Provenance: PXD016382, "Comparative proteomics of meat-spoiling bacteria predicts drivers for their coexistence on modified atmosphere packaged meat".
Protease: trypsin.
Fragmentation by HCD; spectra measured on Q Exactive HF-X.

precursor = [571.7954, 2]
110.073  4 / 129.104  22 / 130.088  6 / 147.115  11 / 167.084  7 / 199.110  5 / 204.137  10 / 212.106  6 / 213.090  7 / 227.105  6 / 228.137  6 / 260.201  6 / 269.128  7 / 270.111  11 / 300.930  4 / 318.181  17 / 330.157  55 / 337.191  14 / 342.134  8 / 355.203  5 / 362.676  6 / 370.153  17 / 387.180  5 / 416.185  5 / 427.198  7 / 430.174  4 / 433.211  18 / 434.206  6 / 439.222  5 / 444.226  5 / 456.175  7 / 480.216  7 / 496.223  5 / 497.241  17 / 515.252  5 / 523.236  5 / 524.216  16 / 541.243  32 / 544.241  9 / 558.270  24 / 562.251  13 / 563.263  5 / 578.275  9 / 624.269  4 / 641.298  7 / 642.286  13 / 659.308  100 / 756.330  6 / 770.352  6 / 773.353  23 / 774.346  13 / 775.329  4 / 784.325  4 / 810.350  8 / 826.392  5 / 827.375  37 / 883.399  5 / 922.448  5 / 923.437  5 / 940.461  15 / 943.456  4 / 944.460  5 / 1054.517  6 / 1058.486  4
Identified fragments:
ion	m/z
y1+ +K	147.115
y2+ +I	260.201
y9++	515.252
y1-H2O+	129.104
y1-NH3+	130.088
imm H	110.073
Candidates, best first:
* LTN[Deamidated]HETGEIK | 0.35
Precursor neutral mass: 1141.576 Da